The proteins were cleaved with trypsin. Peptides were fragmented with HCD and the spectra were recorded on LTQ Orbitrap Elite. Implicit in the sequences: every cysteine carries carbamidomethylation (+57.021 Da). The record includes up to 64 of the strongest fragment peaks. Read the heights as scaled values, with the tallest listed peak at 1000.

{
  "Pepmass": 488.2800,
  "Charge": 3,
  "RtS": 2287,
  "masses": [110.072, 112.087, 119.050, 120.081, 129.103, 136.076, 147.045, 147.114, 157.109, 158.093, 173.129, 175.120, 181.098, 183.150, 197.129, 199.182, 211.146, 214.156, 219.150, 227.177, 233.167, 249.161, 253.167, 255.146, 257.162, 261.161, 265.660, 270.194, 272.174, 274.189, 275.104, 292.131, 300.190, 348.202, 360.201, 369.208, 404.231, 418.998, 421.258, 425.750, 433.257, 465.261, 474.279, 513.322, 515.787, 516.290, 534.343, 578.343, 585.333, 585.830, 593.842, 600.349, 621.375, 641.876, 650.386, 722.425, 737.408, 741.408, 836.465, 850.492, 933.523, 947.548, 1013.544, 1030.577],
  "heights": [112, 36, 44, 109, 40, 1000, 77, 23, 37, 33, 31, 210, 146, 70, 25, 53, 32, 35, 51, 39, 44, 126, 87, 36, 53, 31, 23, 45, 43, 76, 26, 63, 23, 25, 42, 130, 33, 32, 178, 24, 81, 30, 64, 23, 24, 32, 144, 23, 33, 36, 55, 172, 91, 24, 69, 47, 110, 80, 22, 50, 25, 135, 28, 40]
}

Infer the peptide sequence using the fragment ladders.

The precursor sits at m/z 488.2800 with charge 3+, so the neutral mass is 1461.818 Da.

Start at 19.018 (water plus a proton) and follow the y series from the C-terminus:
y1 175.120: +156.102 = R
y2 274.189: +99.069 = V
y3 421.258: +147.069 = F
y4 534.343: +113.085 = L/I
y5 621.375: +87.032 = S
y6 722.425: +101.050 = T
y7 836.465: +114.040 = N
y8 933.523: +97.058 = P
y9 1030.577: +97.054 = P
Last y -> MH+ (whole peptide): 432.25 = a gap, left open

b series (read from the N-terminus; start 1.007, a proton):
b 433.257: +432.250 = a gap, left open
b 741.408: +308.151 = a gap, left open

So far the sequence reads (432.250 Da)PPNTSLFVR, with masses in place of the unread parts. L = Leu or Ile.

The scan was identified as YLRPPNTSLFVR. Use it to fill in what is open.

Gap 432.250 -> YLR (432.249)
Peptide mass: 1461.809 Da (calculated).

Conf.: very high, 99%
Assignments:
  175.120 y1 +R
  274.189 y2 +V
  421.258 y3 +F
  534.343 y4 +L
  621.375 y5 +S
  722.425 y6 +T
  836.465 y7 +N
  933.523 y8 +P
  1030.577 y9 +P
  515.787 y9^2
  593.842 y10^2 +R
  650.386 y11^2 +L
  433.257 b3 +YLR
  265.660 b4^2 +P
  741.408 b6 +PN
  157.109 y1-H2O
  158.093 y1-NH3
  257.162 y2-NH3
  404.231 y3-NH3
  1013.544 y9-NH3
  585.333 y10-NH3^2
  641.876 y11-NH3^2
  249.161 a2
  233.167 int LF-CO
  261.161 int LF
  270.194 int LR
  465.261 int RPPN
  112.087 immonium R-NH3
  120.081 immonium F
  136.076 immonium Y
  585.830 y10-NH3^2+i
Probable second peptide in the scan: YQILPLHSQIPR, charge 3, m/z 488.95; its peaks: y2 272.174, b2 292.131, y5 600.349, y6 737.408, y7 850.492, y8 947.548